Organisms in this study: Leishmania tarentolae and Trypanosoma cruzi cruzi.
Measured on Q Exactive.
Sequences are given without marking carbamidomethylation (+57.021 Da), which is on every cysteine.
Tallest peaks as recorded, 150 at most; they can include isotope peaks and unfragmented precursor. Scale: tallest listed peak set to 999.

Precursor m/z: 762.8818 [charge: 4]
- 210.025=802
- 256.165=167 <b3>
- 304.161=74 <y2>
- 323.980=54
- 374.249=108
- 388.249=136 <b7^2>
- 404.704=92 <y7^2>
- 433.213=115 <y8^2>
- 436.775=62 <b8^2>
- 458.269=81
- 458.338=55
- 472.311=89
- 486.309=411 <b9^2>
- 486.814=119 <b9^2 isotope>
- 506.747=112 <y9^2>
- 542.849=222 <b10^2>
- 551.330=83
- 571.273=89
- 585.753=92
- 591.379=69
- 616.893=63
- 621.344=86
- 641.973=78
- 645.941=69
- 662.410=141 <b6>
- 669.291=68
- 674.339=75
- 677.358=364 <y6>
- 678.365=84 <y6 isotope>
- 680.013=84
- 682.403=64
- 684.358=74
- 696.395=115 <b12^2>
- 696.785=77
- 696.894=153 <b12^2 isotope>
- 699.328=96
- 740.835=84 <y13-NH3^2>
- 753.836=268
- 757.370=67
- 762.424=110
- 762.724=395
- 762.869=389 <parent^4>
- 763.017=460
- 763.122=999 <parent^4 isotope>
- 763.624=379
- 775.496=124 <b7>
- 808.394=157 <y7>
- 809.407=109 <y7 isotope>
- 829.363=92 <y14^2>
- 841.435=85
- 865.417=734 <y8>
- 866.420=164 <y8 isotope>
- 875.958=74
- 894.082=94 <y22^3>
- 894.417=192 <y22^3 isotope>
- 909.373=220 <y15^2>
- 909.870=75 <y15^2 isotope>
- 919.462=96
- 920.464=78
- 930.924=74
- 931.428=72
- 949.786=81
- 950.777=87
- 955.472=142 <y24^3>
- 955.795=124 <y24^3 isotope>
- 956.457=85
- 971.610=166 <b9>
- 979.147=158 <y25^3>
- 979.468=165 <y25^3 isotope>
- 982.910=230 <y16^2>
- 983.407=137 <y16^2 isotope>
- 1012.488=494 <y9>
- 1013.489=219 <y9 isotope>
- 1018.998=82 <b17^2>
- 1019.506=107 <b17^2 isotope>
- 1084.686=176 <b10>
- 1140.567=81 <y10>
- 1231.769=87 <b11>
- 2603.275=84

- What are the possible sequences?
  {"IAAIHRIPVIFCCENNQFGMGTSKER": 0.99}

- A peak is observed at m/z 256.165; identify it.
  Assignment for m/z 256.165: b3, i.e. the first 3 residues (IAA), charge 1+.

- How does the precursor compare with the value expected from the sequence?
  Calculated m/z: 762.8796; error: +2.9 ppm.